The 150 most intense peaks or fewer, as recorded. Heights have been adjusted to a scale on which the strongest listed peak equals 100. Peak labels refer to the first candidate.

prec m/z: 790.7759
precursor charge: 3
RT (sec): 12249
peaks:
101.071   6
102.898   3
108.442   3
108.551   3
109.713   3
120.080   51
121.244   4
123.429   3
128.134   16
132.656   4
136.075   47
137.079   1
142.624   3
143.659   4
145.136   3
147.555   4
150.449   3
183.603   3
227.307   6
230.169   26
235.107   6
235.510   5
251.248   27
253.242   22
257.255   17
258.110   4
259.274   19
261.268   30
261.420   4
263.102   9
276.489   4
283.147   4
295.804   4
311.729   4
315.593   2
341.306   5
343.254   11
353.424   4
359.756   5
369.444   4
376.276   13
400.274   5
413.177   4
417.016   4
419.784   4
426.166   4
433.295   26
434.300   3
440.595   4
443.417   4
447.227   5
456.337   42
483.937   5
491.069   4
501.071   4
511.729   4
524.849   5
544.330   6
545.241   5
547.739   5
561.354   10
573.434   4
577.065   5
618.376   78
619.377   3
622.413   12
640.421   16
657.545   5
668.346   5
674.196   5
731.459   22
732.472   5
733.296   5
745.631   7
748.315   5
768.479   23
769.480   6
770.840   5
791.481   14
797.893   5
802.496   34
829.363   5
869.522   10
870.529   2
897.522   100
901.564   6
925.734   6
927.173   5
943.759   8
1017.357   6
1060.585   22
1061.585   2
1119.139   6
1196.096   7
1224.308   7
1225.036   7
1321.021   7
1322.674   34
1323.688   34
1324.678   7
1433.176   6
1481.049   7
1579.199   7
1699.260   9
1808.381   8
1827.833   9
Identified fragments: 376.276 (y1), 433.295 (y2), 561.354 (y3), 618.376 (y4), 731.459 (y5), 802.496 (y6), 901.564 (y7), 343.254 (b1), 456.337 (b2), 640.421 (b4), 768.479 (b5), 897.522 (b6), 1060.585 (b7), 1322.674 (b9), 544.330 (y3-NH3), 622.413 (b4-H2O), 869.522 (a6), 235.107 (int FD-CO), 258.110 (int QE), 263.102 (int FD), 426.166 (int YFD), 101.071 (Q immonium), 120.080 (F immonium), 136.075 (Y immonium), 230.169 (tag ion), 128.134 (reporter), 137.079 (Y immonium 13C), 434.300 (y2 13C), 619.377 (y4 13C), 769.480 (b5 13C), 870.529 (a6 13C), 1061.585 (b7 13C), 1323.688 (b9 13C)
Peptide matches:
* (tmt)-ILPSQEYFDFVAIGQGK(tmt) (99%)
Modified residues: a TMT 6/10/11-plex tag on the N-terminus and a TMT 6/10/11-plex tag on K17 | Molecular formula: C106[13C]8H174N22[15N]2O30 | Precursor error: +0.9 ppm | From protein: Transporter (MGAL_10B083936, A0A8B6D558) | Location: 226-242 | Organism: Mytilus galloprovincialis

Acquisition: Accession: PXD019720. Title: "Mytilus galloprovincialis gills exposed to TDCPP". Sample: Mytilus galloprovincialis. Experimental condition: run type: fraction series; material: gills; mixed conditions: control, solvent control (acetone) and TDCPP 10 µg/L at 7 and 28 days; extract: high pH reversed-phase peptide fraction; fraction: fraction 7. Cleavage enzyme: trypsin. The spectra were recorded on LTQ Orbitrap Elite.